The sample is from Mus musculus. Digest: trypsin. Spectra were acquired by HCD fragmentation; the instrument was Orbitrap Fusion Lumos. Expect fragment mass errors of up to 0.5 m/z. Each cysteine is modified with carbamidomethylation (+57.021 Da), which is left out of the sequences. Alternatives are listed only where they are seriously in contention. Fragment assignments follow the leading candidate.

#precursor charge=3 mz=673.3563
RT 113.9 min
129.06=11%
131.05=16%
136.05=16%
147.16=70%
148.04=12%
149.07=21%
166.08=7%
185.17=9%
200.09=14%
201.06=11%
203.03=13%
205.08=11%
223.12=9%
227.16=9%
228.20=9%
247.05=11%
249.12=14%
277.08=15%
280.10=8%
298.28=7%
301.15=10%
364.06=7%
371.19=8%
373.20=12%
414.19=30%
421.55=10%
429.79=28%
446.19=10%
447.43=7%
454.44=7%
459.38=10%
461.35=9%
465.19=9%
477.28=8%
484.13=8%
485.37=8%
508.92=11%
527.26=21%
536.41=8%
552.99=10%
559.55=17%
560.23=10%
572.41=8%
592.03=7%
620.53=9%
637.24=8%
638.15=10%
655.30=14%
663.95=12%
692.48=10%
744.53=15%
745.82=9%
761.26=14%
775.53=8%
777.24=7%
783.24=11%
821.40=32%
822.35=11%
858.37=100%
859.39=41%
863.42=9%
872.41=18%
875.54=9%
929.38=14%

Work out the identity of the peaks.
446.19 is y4, 560.23 is y5, 761.26 is y7, 858.37 is y8, 429.79 is y8++, 929.38 is y9, 465.19 is y9++, 277.08 is b2, 364.06 is b3, 477.28 is b4, 875.54 is b8, 536.41 is b10-H2O++, 663.95 is b13-H2O++, 821.40 is b16-H2O++, 249.12 is a2, 136.05 is Imm-Y, 859.39 is y8 isotope

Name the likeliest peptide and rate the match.
LYSLLGIDLTAPSNNSSPR - 99%

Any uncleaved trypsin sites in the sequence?
It has none.

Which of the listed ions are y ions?
y4, y5, y7, y8 and y9.

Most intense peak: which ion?
At m/z 858.37: y8, corresponding to the last 8 residues (PSNNSSPR), charge 1+.